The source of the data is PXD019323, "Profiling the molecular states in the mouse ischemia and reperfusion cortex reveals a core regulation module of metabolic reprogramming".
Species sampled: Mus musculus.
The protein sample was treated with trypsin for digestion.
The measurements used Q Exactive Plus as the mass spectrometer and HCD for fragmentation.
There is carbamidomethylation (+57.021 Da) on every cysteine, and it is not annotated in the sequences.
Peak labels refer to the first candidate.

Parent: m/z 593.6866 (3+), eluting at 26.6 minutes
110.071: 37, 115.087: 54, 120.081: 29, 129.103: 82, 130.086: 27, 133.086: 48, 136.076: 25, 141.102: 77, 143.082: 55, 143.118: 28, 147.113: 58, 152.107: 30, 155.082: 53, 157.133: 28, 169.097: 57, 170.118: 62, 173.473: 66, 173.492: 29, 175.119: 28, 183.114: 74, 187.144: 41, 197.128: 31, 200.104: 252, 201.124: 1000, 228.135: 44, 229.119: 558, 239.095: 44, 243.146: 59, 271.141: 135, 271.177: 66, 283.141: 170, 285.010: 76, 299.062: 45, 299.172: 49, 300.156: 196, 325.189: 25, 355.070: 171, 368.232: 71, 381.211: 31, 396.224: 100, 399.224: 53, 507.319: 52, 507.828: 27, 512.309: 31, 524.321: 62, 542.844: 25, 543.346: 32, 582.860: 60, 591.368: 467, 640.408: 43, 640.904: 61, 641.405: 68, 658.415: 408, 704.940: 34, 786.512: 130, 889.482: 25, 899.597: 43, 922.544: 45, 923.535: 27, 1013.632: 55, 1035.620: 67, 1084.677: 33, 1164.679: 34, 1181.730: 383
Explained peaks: 147.113 [y1+] | 658.415 [y5+] | 786.512 [y6+] | 899.597 [y7+] | 1013.632 [y8+] | 507.319 [y8++] | 1084.677 [y9+] | 542.844 [y9++] | 1181.730 [y10+] | 591.368 [y10++] | 640.904 [y11++] | 704.940 [y13++] | 229.119 [b2+] | 300.156 [b3+] | 129.103 [y1-H2O+] | 130.086 [y1-NH3+] | 640.408 [y5-H2O+] | 582.860 [y10-NH3++] | 201.124 [a2+] | 115.087 [int. AA-CO] | 141.102 [int. PA-CO] | 143.082 [int. AA] | 169.097 [int. PA] | 197.128 [int. VP] | 200.104 [int. AAG] | 228.135 [int. NL] | 271.141 [int. AAGA] | 283.141 [int. PAN] | 299.172 [int. ANL] | 325.189 [int. GAVP] | 381.211 [int. PSK[hydroxyisobutyryl]-H2O] | 396.224 [int. PANL] | 399.224 [int. PSK[hydroxyisobutyryl]] | 512.309 [int. PSK[hydroxyisobutyryl]I] | 524.321 [int. PANLK] | 543.346 [y9++ isotope] | 641.405 [y11++ isotope]
Candidate: DLAAGAVPANLKPSK[hydroxyisobutyryl]IK [strong]
Mods: hydroxyisobutyrylation on K15; Formula: C80H139N21O24; Mass error: +4.4 ppm; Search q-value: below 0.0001; Source protein: Microtubule-associated protein 1A (Map1a, Q9QYR6); Location: 298-314; Observed mass: 1778.038 Da; Stretches of unproven order: D1-L2, G5-A6, P13-I16